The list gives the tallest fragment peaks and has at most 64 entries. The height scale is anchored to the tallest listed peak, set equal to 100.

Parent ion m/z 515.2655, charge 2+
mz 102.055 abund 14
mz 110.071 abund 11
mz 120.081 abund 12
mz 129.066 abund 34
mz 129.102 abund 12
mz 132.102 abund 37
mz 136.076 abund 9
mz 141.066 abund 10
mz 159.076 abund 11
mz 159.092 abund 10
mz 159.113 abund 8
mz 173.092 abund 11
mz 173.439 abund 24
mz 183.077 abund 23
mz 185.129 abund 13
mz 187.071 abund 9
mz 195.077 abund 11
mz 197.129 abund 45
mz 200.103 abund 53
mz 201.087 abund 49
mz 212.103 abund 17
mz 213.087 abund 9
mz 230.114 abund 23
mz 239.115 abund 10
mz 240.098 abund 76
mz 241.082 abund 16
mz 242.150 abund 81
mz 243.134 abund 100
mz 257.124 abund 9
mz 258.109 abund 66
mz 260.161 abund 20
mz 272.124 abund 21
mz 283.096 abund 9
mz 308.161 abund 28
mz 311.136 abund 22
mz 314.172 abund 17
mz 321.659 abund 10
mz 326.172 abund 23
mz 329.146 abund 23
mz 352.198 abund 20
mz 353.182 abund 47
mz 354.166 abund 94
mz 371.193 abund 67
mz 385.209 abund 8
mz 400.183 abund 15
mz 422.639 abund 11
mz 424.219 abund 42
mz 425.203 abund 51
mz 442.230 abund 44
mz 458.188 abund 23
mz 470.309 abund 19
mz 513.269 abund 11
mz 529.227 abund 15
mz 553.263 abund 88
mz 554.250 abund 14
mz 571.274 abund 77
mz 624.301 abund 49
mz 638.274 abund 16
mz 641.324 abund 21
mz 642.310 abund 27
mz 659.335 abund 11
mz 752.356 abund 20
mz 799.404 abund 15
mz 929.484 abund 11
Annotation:
102.055	immonium E
132.102	y1
173.092	internal AE-CO
183.077	internal AE-H2O
185.129	internal IA
200.103	internal AQ
201.087	internal AE
230.114	a2
240.098	b2-H2O
241.082	b2-NH3
242.150	y2-H2O
243.134	y2-NH3
257.124	internal QQ
258.109	b2
260.161	y2
272.124	internal AEA
311.136	internal EAQ-H2O
314.172	internal EIA
329.146	internal EAQ
353.182	b3-H2O
354.166	b3-NH3
371.193	b3
385.209	internal IAEA
400.183	internal AEAQ
424.219	b4-H2O
425.203	b4-NH3
442.230	b4
553.263	b5-H2O
554.250	b5-NH3
571.274	b5
624.301	b6-H2O
641.324	y6-H2O
642.310	b6
659.335	y6
752.356	b7-H2O
Candidate peptides:
#1 QEIAEAQQL [0.99]
Mods: none
Chemical formula: C43H72N12O17
Matched intensity: 75%
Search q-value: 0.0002
Protein match: Coatomer subunit alpha (COPA, P53621)
Species: Homo sapiens
Observed mass: 1028.516 Da
Residues whose order the peaks leave open: Q1-E2

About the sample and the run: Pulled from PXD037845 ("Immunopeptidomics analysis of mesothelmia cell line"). The sample was taken from Homo sapiens. Which protease was used? None; the peptides were measured undigested. What were the spectra measured on? Orbitrap Fusion.